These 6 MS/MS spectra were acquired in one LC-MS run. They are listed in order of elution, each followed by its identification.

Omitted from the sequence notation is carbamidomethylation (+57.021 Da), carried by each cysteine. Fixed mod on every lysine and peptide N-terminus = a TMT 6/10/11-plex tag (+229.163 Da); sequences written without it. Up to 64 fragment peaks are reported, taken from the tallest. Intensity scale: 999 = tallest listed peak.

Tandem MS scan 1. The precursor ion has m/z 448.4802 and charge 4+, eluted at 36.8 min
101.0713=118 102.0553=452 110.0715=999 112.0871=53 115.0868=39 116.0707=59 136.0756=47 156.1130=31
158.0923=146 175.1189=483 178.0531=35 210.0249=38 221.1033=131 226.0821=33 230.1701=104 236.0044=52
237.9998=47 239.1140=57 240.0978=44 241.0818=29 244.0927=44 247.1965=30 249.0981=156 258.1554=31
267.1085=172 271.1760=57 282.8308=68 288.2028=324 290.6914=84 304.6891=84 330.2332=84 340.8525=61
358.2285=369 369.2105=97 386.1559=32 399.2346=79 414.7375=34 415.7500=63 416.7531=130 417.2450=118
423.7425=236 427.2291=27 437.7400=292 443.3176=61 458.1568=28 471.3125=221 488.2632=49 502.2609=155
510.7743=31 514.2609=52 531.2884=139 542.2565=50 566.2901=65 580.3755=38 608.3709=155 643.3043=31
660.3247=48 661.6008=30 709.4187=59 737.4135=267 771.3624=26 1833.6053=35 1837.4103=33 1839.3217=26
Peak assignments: 101.0713 is immonium Q | 102.0553 is immonium E | 110.0715 is immonium H | 112.0871 is immonium R-NH3 | 158.0923 is y1-NH3 | 175.1189 is y1 | 226.0821 is int EN-H2O | 230.1701 is cleaved tag | 239.1140 is int HE-CO | 244.0927 is int EN | 249.0981 is int HE-H2O | 267.1085 is int HE | 271.1760 is y2-NH3 | 288.2028 is y2 | 304.6891 is b3²⁺ | 330.2332 is a1 | 358.2285 is b1 | 369.2105 is b4²⁺ | 399.2346 is y3-H2O | 417.2450 is y3 | 437.7400 is b5²⁺ | 443.3176 is a2 | 471.3125 is b2 | 502.2609 is b6²⁺ | 514.2609 is y4-NH3 | 531.2884 is y4 | 566.2901 is b7²⁺ | 580.3755 is a3 | 608.3709 is b3 | 643.3043 is y5-NH3 | 660.3247 is y5 | 709.4187 is a4 | 737.4135 is b4 | 771.3624 is y6-NH3
Interpretation: QIHEHEQENELR [confident]
Chemical formula: C72[13C]4H120N23[15N]O26; Error: +0.4 ppm; Residues whose order the peaks leave open: none

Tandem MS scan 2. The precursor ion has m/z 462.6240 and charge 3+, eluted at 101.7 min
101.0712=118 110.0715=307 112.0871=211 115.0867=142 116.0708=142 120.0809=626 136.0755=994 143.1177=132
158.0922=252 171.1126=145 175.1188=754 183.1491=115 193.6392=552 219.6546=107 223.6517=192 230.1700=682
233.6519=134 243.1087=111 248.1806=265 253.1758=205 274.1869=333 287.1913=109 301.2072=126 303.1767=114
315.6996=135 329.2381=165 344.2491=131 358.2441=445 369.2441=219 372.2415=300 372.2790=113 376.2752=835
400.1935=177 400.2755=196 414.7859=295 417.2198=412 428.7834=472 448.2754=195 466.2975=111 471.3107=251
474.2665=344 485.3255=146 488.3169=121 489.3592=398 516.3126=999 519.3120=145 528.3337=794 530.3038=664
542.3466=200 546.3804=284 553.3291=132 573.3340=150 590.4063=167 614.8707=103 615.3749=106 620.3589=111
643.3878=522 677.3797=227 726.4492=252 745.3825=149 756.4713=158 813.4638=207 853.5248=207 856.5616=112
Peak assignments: 101.0712 is immonium Q | 112.0871 is immonium R-NH3 | 120.0809 is immonium F | 158.0922 is y1-NH3 | 175.1188 is y1 | 193.6392 is b1²⁺ | 230.1700 is cleaved tag | 303.1767 is y2 | 315.6996 is b3²⁺ | 372.2415 is b4²⁺ | 400.1935 is y3-NH3 | 417.2198 is y3 | 428.7834 is b5²⁺ | 485.3255 is b6²⁺ | 516.3126 is b2-NH3 | 530.3038 is y4 | 542.3466 is b7²⁺ | 643.3878 is y5 | 726.4492 is b4-NH3 | 756.4713 is y6 | 853.5248 is y7 | 856.5616 is b5
Interpretation: RFPLLINQR [confident]
Chemical formula: C61[13C]4H109N18[15N]O14; Error: -0.3 ppm; Residues whose order the peaks leave open: none
Probable second peptide in the scan: GIAGLGDVAEVR (3+, m/z 462.60): 274.1869 is y2 | 400.2755 is b2 | 471.3107 is b3 | 474.2665 is y4 | 528.3337 is b4 | 573.3340 is y5 | 745.3825 is y7 | 813.4638 is b7

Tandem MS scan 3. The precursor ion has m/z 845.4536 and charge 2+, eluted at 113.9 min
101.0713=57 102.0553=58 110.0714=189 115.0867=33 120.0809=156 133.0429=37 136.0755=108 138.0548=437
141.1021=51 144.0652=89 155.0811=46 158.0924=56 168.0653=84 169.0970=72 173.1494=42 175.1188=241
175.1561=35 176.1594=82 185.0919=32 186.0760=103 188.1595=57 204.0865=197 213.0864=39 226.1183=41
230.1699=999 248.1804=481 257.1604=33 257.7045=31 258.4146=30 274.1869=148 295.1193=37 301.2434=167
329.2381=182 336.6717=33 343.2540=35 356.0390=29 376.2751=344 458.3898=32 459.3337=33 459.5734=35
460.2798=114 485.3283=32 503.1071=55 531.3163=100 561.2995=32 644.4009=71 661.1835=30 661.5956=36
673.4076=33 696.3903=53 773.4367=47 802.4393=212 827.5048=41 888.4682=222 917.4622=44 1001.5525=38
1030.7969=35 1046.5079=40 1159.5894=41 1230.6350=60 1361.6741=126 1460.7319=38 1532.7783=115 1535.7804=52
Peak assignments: 101.0713 is immonium Q | 102.0553 is immonium E | 158.0924 is y1-NH3 | 175.1188 is y1 | 230.1699 is cleaved tag | 257.1604 is y2-NH3 | 274.1869 is y2 | 301.2434 is a1 | 329.2381 is b1 | 336.6717 is y6-NH3²⁺ | 460.2798 is b2 | 531.3163 is b3 | 561.2995 is y5 | 644.4009 is b4 | 773.4367 is b5 | 802.4393 is y7 | 888.4682 is b6 | 917.4622 is y8 | 1001.5525 is b7 | 1046.5079 is y9 | 1159.5894 is y10 | 1230.6350 is y11 | 1361.6741 is y12
Interpretation: VMALEDIQTGEVR [confident]
Chemical formula: C69[13C]4H125N18[15N]O24S; Error: -2.6 ppm; Residues whose order the peaks leave open: T9-E11

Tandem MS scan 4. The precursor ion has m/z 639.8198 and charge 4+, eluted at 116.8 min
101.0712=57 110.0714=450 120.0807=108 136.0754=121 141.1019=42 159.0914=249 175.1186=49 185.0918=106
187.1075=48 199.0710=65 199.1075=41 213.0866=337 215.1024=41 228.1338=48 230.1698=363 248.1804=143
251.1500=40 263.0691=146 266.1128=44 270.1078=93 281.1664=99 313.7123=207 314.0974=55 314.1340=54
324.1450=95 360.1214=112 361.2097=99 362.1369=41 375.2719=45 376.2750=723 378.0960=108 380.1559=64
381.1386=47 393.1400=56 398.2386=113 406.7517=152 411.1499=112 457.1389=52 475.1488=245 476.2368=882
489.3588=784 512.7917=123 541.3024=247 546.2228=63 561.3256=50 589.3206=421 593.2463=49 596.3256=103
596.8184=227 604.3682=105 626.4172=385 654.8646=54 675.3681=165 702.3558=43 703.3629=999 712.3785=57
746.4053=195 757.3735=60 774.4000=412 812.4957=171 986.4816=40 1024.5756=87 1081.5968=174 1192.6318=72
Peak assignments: 101.0712 is immonium Q | 110.0714 is immonium H | 159.0914 is immonium W | 185.0918 is int PD-CO | 187.1075 is int DV-CO | 213.0866 is int PD | 215.1024 is int DV | 228.1338 is int IN | 230.1698 is cleaved tag | 251.1500 is int HL | 263.0691 is int DM[Oxidation] | 270.1078 is int GPD | 313.7123 is y3²⁺ | 324.1450 is int WH | 360.1214 is int PDM[Oxidation] | 361.2097 is b1 | 362.1369 is int M[Oxidation]DV | 376.2750 is y1 | 378.0960 is int DM[Oxidation]D | 398.2386 is y4-NH3²⁺ | 406.7517 is y4²⁺ | 475.1488 is int PDM[Oxidation]D | 476.2368 is b2 | 489.3588 is y2 | 512.7917 is y6²⁺ | 541.3024 is y7²⁺ | 561.3256 is a3 | 589.3206 is b3 | 596.3256 is y8-H2O²⁺ | 596.8184 is y8-NH3²⁺ | 626.4172 is y3 | 654.8646 is y9²⁺ | 675.3681 is a4 | 703.3629 is b4 | 712.3785 is y10²⁺ | 746.4053 is a5 | 757.3735 is b5-NH3 | 774.4000 is b5 | 812.4957 is y4 | 986.4816 is b7 | 1024.5756 is y6 | 1081.5968 is y7 | 1192.6318 is y8-NH3
Interpretation: MDINAPDM[Oxidation]DVQGPDWHLK [confident]
Chemical formula: C106[13C]8H176N26[15N]2O34S2; Error: -2.1 ppm; Residues whose order the peaks leave open: P6-D7, V10-Q11, P13-D14

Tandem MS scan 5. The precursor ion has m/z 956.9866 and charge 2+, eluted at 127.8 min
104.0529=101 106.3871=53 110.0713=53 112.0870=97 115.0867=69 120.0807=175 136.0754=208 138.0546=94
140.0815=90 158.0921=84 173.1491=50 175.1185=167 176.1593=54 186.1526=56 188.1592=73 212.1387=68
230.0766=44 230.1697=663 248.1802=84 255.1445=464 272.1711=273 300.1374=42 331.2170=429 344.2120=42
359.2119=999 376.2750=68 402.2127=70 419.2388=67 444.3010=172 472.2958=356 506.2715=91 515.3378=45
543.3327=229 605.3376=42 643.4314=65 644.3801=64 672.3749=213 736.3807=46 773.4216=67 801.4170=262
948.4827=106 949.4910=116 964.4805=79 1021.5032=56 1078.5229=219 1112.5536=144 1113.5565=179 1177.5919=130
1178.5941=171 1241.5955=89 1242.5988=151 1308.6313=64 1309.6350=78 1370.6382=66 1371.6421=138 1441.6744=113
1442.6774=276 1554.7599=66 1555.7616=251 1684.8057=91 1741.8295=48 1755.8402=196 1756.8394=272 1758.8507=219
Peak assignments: 104.0529 is immonium M | 112.0870 is immonium R-NH3 | 120.0807 is immonium F | 136.0754 is immonium Y | 158.0921 is y1-NH3 | 175.1185 is y1 | 230.1697 is cleaved tag | 255.1445 is y2-NH3 | 272.1711 is y2 | 331.2170 is a1 | 359.2119 is b1 | 402.2127 is y3-NH3 | 419.2388 is y3 | 444.3010 is a2 | 472.2958 is b2 | 506.2715 is y4 | 515.3378 is a3 | 543.3327 is b3 | 605.3376 is y5 | 644.3801 is a4 | 672.3749 is b4 | 736.3807 is y6 | 773.4216 is a5 | 801.4170 is b5 | 949.4910 is y9 | 964.4805 is b6 | 1021.5032 is b7 | 1078.5229 is b8 | 1112.5536 is y10 | 1113.5565 is y10 iso1 | 1177.5919 is b9 | 1178.5941 is b9 iso1 | 1241.5955 is y11 | 1308.6313 is b10 | 1309.6350 is b10 iso1 | 1370.6382 is y12 | 1441.6744 is y13 | 1554.7599 is y14
Interpretation: EIAEEYGGVMVSFPR [confident]
Chemical formula: C83[13C]4H134N19[15N]O26S; Error: -0.9 ppm; Residues whose order the peaks leave open: none

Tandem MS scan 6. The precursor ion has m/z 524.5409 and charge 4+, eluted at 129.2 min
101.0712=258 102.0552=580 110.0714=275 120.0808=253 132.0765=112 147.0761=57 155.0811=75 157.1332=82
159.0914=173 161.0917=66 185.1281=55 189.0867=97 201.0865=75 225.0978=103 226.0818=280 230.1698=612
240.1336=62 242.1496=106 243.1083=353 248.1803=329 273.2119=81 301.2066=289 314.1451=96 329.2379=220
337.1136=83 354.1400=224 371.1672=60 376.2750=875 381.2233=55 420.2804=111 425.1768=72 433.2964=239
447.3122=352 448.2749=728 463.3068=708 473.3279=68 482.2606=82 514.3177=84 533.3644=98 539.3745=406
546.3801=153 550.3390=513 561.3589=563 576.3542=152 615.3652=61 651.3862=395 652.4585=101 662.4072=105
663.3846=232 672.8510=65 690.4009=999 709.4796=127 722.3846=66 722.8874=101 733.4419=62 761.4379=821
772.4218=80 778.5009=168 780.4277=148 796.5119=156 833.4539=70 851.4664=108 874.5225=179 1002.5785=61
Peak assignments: 101.0712 is immonium Q | 102.0552 is immonium E | 120.0808 is immonium F | 157.1332 is int AL-CO | 161.0917 is int TS-CO | 185.1281 is int AL | 189.0867 is int TS | 201.0865 is int EA | 230.1698 is cleaved tag | 242.1496 is int LQ | 243.1083 is int QN | 273.2119 is a1 | 301.2066 is b1 | 314.1451 is int NQA | 371.1672 is int QNQ | 376.2750 is y1 | 420.2804 is a2 | 448.2749 is b2 | 463.3068 is y2 | 533.3644 is a3 | 550.3390 is y3 | 561.3589 is b3 | 651.3862 is y4 | 662.4072 is a4 | 690.4009 is b4 | 733.4419 is a5 | 761.4379 is b5 | 780.4277 is y5 | 833.4539 is y6-H2O | 851.4664 is y6 | 874.5225 is b6 | 1002.5785 is b7
Interpretation: AFLEALQNQAETSSK [confident]
Chemical formula: C86[13C]8H153N21[15N]2O30; Error: -0.9 ppm; Residues whose order the peaks leave open: N8-Q9
Probable second peptide in the scan: VPLIGSLSEAK (3+, m/z 524.66): 447.3122 is y2 | 539.3745 is b3 | 576.3542 is y3 | 652.4585 is b4 | 663.3846 is y4 | 709.4796 is b5 | 796.5119 is b6

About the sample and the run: Origin (species): Mus musculus. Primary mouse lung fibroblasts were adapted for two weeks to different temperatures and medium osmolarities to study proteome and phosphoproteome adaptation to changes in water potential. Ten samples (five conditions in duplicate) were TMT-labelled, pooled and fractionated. Recorded for this sample: material: primary lung fibroblasts; tmt channels: control, hypoosmotic, hyperosmotic, low temperature, high temperature (duplicates) mixed in one run. For digestion, trypsin was used. Instrument = Q Exactive; fragmentation = HCD.